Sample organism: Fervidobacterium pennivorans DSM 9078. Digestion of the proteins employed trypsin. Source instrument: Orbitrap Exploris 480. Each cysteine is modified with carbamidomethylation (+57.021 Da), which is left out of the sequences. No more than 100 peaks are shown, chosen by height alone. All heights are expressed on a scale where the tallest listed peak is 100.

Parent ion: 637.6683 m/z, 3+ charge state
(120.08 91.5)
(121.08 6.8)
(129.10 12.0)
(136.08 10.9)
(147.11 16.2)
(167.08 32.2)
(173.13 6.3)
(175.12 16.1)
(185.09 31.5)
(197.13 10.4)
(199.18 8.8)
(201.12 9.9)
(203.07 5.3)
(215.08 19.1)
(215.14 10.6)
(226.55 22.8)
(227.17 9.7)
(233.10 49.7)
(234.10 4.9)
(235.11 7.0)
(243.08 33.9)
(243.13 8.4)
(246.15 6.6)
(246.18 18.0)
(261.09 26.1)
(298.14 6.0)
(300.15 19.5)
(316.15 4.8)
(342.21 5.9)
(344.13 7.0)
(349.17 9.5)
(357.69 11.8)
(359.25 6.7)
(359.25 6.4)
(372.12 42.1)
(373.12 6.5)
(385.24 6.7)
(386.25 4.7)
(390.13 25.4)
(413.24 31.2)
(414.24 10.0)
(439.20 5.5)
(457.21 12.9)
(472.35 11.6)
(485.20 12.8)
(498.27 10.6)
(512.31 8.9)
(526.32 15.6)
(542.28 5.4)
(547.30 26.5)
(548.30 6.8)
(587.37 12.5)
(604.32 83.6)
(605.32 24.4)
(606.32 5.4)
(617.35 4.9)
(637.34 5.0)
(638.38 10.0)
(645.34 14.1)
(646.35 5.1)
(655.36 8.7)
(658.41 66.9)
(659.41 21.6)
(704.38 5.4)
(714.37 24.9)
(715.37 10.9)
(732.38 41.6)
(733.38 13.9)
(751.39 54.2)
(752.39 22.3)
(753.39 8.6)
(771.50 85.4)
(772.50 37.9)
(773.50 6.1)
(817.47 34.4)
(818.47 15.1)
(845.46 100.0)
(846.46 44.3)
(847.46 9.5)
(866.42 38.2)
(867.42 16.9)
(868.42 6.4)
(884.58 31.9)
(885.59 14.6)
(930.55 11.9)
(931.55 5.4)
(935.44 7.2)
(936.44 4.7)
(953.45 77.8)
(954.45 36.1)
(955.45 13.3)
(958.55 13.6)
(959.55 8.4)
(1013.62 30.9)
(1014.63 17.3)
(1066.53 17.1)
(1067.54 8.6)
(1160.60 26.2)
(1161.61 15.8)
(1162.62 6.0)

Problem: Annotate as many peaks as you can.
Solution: y1 +R (175.12) | y2 +A (246.15) | y5 +GMI (547.30) | y6 +G (604.32) | y7 +F (751.39) | y8 +D (866.42) | y9 +S (953.45) | y10 +L (1066.53) | b5 (645.34) | b6 +S (732.38) | b7 +L (845.46) | b8 +L (958.55) | b10 +SD (1160.60) | y9-H2O (935.44) | b6-H2O (714.37) | b6-H2O²⁺ (357.69) | a5 (617.35) | a6 (704.38) | a7 (817.47) | a8 (930.55) | internal SL-CO (173.13) | internal LL-CO (199.18) | internal SL (201.12) | internal SD (203.07) | internal LL (227.17) | internal FS (235.11) | internal LSD-H2O (298.14) | internal LSD (316.15) | imm(F) (120.08) | imm(F) iso1 (121.08) | y5 iso1 (548.30) | y6 iso1 (605.32) | y6 iso2 (606.32) | b5 iso1 (646.35) | b6-H2O iso1 (715.37) | b6 iso1 (733.38) | y7 iso1 (752.39) | y7 iso2 (753.39) | a7 iso1 (818.47) | b7 iso1 (846.46) | b7 iso2 (847.46) | y8 iso1 (867.42) | y8 iso2 (868.42) | a8 iso1 (931.55) | y9-H2O iso1 (936.44) | y9 iso1 (954.45) | y9 iso2 (955.45) | b8 iso1 (959.55) | y10 iso1 (1067.54) | b10 iso1 (1161.61)

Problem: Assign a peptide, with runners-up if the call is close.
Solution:
1. NRLNFSLLSDFGGMIAR (0.99)
Looks chimeric with: EMEIIADLIVK, 2+, precursor 637.36. Ions: y1 (147.11) | y2 (246.18) | b2 (261.09) | b3 (390.13) | y4 (472.35) | y5 (587.37) | y6 (658.41) | y7 (771.50) | y8 (884.58) | y9 (1013.62)